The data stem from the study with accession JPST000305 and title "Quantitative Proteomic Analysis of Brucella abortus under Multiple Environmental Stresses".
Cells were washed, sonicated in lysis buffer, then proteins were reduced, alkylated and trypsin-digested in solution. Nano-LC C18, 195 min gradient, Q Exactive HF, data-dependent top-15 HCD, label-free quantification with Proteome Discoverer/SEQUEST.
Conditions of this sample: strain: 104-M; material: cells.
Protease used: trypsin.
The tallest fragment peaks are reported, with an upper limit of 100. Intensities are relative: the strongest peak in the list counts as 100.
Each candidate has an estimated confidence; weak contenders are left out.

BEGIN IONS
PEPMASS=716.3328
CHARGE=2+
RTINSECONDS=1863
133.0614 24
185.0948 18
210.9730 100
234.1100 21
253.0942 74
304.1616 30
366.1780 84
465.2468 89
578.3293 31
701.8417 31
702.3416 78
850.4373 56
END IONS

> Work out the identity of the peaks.
133.0614: y1 +N, 234.1100: y2 +T, 253.0942: b2 +DH, 366.1780: b3 +L, 465.2468: b4 +V, 578.3293: b5 +I, 850.4373: b8 +SNA

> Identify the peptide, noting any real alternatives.
DHLVISNASC[+57.0215]TTN [confident]

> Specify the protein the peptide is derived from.
Glyceraldehyde-3-phosphate dehydrogenase (gap, Q57BF2), residues 144 to 156.

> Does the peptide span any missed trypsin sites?
It has none.

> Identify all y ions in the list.
y1 and y2.

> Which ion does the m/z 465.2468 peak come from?
The ion b4 accounts for m/z 465.2468: the first 4 residues (DHLV), charge 1+.